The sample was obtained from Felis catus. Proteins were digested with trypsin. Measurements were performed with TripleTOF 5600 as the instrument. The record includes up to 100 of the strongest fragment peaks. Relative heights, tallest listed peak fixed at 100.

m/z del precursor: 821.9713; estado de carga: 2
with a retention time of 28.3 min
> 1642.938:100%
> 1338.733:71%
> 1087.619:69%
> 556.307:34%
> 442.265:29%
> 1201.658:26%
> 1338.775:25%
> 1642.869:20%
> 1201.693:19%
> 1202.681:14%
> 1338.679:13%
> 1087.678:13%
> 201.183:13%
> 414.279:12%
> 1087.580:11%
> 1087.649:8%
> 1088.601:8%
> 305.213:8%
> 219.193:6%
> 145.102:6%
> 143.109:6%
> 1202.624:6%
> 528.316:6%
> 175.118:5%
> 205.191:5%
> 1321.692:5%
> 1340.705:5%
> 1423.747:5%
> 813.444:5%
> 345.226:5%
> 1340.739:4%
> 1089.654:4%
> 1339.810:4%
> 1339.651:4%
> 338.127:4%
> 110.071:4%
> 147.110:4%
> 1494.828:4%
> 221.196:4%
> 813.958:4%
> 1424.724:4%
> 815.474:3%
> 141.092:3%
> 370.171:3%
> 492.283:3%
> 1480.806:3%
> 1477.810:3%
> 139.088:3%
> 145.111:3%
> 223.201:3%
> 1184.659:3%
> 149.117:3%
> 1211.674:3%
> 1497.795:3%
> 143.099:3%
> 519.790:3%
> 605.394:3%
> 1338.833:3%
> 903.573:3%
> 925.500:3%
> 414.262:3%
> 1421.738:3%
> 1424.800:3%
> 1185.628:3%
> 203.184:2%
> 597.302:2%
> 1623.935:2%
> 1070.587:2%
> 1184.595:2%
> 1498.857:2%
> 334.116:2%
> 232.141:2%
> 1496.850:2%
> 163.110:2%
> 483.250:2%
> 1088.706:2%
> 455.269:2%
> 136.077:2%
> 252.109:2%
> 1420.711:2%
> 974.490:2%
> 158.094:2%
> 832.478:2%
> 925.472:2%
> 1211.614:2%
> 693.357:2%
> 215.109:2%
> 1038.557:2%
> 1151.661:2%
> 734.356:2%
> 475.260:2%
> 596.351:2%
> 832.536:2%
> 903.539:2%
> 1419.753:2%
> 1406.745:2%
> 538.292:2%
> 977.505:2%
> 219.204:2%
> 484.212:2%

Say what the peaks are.
y1 +R (175.118) | y2 +G (232.141) | y3 +L (345.226) | y8 (903.539) | y10 +PS (1087.619) | y11 +N (1201.658) | b1 +[iTRAQ8plex]-H (442.265) | b2 +N (556.307) | b6 (925.472) | b7 +I (1038.557) | b7^2 (519.790) | b8 +L (1151.661) | y1-17 (158.094) | y4-17 (475.260) | y7-17 (815.474) | y10-17 (1070.587) | y11-17 (1184.659) | a1 (414.279) | a2 (528.316) | precursor-17^2 (813.444) | internal NPSA (370.171) | H immonium (110.071) | cleaved tag (305.213)

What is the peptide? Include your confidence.
[iTRAQ8plex]-HNPSANILFLGR
Confidence: very strong

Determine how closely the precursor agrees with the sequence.
The calculated value is m/z 821.9702, and the resulting error is +1.4 ppm.

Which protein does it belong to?
Serpin domain-containing protein (SERPINB1, A0ABI7ZLH2), residues 392 to 403.